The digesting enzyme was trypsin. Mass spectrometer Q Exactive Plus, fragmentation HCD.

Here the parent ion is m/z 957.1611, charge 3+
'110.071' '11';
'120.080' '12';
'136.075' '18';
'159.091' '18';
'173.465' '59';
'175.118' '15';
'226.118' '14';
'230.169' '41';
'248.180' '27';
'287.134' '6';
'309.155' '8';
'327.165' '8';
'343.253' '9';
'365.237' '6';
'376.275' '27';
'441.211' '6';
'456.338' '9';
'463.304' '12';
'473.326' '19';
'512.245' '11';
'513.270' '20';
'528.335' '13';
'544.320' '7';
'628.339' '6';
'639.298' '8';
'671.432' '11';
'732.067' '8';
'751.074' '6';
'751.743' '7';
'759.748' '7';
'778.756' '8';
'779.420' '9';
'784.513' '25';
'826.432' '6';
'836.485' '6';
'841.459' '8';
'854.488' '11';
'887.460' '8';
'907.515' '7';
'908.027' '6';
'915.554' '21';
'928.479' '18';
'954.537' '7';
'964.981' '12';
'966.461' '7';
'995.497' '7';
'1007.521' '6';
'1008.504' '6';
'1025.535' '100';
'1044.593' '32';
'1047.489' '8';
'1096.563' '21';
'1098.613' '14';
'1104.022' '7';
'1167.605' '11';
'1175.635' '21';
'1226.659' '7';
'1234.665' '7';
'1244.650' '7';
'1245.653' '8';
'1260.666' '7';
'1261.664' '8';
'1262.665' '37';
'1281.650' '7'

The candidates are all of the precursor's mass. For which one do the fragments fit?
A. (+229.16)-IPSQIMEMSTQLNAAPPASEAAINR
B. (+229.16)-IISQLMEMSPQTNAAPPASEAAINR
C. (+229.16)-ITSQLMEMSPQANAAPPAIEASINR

Option B: (+229.16)-IISQLMEMSPQTNAAPPASEAAINR.

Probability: 99%
Labelled peaks: y1+ (175.118) | internal PQ (226.118) | whole tag (230.169) | internal TNA (287.134) | internal PQT-H2O (309.155) | internal PQT (327.165) | b1+ (343.253) | internal PQTN (441.211) | b2+ (456.338) | internal PQTNA (512.245) | y10++ (513.270) | y5+ (544.320) | b4+ (671.432) | b5+ (784.513) | b6+ (915.554) | y9+ (928.479) | y10-H2O+ (1007.521) | y10-NH3+ (1008.504) | y10+ (1025.535) | b7+ (1044.593) | y11+ (1096.563) | y12+ (1167.605) | b8+ (1175.635) | a9+ (1234.665) | b9-H2O+ (1244.650) | b9-NH3+ (1245.653) | b9+ (1262.665) | y13+ (1281.650)